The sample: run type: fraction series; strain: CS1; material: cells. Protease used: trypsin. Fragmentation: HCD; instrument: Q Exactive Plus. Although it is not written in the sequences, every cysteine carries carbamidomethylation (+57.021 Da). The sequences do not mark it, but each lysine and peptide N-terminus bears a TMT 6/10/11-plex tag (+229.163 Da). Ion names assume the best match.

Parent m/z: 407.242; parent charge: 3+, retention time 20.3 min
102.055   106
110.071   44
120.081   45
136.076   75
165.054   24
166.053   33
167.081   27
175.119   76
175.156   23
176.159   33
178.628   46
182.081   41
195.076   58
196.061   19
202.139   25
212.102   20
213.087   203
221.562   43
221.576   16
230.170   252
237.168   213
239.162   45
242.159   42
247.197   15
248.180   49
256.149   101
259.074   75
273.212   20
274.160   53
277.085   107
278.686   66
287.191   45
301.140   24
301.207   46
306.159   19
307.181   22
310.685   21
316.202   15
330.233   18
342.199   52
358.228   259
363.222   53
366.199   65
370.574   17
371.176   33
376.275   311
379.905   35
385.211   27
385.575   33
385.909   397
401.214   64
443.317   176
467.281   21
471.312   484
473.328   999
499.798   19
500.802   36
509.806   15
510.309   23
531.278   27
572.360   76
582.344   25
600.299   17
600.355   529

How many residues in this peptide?
It has 7 residues.

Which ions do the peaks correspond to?
376.275 (y1 +K), 473.328 (y2 +P), 237.168 (y2++), 310.685 (y3++ +M(+15.99)), 301.207 (b1 +A), 358.228 (b2 +G), 471.312 (b3 +L), 600.355 (b4 +E), 278.686 (y3-CH4SO++), 366.199 (y4-H2O++), 582.344 (b4-H2O), 273.212 (a1), 330.233 (a2), 443.317 (a3), 572.360 (a4), 385.909 (precursor-CH4SO+++), 259.074 (internal EM(+15.99)-H2O), 277.085 (internal EM(+15.99)), 102.055 (immonium E), 230.170 (tag ion)

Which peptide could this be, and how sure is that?
AGLEM(+15.99)PK
Confidence in the match: confident

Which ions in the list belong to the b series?
b1, b2, b3 and b4.

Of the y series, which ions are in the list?
y1, y2 and y3.